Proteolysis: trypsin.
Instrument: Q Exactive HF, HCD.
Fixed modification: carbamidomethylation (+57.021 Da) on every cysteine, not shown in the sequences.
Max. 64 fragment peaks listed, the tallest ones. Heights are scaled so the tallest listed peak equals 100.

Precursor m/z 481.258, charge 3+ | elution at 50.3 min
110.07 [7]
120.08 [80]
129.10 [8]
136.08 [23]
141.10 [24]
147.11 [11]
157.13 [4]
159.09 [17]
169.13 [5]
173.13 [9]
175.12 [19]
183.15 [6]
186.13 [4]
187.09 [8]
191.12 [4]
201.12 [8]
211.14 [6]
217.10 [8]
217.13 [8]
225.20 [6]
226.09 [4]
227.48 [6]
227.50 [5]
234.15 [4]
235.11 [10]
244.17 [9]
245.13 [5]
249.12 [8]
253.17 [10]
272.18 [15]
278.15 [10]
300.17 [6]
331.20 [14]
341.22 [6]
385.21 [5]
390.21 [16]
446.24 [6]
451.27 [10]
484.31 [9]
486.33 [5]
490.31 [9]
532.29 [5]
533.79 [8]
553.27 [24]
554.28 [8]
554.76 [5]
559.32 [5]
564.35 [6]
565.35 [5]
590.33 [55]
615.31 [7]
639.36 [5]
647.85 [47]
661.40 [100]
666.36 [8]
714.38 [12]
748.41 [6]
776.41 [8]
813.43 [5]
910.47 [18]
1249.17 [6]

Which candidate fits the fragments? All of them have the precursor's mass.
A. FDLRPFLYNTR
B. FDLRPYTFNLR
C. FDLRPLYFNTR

FDLRPFLYNTR, option A. Matched b and y ions: 11 for A, 7 for B and 8 for C.

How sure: confident
Annotation:
ion	m/z
y1	175.12
y3	390.21
y4	553.27
y5	666.36
y6	813.43
y7	910.47
y8++	533.79
y9++	590.33
y10++	647.85
b4	532.29
b6	776.41
a2	235.11
a6	748.41
immonium F	120.08
immonium Y	136.08